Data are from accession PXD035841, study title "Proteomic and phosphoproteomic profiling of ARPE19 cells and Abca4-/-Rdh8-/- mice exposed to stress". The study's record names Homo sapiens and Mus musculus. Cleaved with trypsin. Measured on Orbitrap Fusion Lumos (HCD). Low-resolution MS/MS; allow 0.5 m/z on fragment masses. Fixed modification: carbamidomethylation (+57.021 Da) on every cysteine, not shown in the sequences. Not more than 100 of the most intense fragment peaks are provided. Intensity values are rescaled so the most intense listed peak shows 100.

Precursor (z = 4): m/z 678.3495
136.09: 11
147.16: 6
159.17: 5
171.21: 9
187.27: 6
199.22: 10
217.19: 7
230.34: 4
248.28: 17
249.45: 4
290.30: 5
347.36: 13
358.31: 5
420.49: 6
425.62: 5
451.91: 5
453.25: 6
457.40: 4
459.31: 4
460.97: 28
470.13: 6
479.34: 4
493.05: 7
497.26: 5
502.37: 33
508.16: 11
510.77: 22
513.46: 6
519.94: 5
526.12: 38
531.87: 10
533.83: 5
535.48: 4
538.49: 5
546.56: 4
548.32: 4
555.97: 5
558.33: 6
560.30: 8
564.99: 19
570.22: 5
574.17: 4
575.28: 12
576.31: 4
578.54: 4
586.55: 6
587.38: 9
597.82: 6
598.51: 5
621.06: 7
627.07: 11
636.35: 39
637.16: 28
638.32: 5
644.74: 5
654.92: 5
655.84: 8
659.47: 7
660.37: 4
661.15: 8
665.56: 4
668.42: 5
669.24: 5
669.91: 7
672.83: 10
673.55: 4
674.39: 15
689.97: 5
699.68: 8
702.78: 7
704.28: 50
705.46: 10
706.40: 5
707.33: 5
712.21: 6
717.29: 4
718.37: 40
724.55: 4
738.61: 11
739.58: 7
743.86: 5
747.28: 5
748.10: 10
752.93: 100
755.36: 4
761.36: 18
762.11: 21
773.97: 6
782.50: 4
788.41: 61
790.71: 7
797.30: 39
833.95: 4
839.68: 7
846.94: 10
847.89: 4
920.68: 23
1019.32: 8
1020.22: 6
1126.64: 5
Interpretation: VPGLLHHLASMDYSAVVSEEDLVTK
How sure: confident
Modified residues: none
Molecular formula: C120H192N30O39S
Monoisotopic mass: 2709.3684 Da
Error: +0.2 ppm
Share of listed intensity explained: 29%
Bond coverage: 10 of 24
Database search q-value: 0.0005
Neutral mass: 2709.369 Da
Residues whose order the peaks leave open: V1-D12, Y13-S14, V17-S18, D21-L22
Assigned peaks:
  136.09 imm(Y)
  147.16 y1
  248.28 y2
  347.36 y3
  460.97 y8(2+) or b9-H2O(2+)
  508.16 b14(3+)
  531.87 b15(3+)
  564.99 b16(3+)
  575.28 y5
  576.31 y5 M+1
  627.07 b18(3+)
  636.35 b12(2+)
  704.28 y6
  705.46 y6 M+1
  761.36 b14(2+)
  797.30 b15(2+)
  920.68 y8 or b9-H2O